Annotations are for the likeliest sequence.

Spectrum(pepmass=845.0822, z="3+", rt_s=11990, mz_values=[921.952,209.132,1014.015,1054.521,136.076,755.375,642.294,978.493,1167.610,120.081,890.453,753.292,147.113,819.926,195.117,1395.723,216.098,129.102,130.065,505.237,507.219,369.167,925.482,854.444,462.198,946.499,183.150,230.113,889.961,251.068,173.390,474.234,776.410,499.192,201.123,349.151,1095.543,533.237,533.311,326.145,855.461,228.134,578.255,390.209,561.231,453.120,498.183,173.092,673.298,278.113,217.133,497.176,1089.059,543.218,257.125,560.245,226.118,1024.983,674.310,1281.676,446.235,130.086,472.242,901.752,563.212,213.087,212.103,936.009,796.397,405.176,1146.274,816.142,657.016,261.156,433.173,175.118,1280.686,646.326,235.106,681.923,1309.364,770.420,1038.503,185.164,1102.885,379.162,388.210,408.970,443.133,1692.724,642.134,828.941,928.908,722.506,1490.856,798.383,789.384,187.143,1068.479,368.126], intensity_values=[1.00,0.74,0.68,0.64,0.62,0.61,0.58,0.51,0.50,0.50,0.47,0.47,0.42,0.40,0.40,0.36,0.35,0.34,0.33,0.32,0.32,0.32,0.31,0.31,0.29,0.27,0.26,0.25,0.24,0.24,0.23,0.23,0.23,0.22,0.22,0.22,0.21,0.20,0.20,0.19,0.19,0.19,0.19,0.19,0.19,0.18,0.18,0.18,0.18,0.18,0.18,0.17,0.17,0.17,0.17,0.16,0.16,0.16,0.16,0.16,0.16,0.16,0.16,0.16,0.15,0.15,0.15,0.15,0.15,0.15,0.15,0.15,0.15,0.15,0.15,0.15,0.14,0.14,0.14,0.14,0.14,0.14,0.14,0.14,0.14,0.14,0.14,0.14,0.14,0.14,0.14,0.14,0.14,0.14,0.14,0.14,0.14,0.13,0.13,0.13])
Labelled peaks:
- Y immonium, 136.076
- y1, 175.118
- b3-H2O, 212.103
- b3, 230.113
- b4-H2O, 326.145
- int(NYA), 349.151
- int(TNY), 379.162
- y3, 390.209
- y4, 505.237
- b5, 507.219
- b6-H2O, 560.245
- b6-NH3, 561.231
- b6, 578.255
- y5, 642.294
- b7-NH3, 674.310
- y6, 755.375
- y14++, 776.410
- y15++, 819.926
- y7, 854.444
- y17++, 921.952
- y8, 925.482
- y18-CH4SO++, 946.499
- y18++, 978.493
- y19++, 1014.015
- y9, 1054.521
- y20++, 1095.543
- y10, 1167.610
- y11, 1280.686
- y12, 1395.723
Proposed sequence: GATNYAIGM[Oxidation]SGVDIIEAVLHDTNR, 99%
Modified residues: oxidation on M9; Precursor error: -1.2 ppm; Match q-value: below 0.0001

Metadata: The sample: organism: human gut microbiota; material: fecal microbes (stool). The enzyme used for digestion was trypsin. Mass spectrometer Orbitrap Fusion, fragmentation HCD.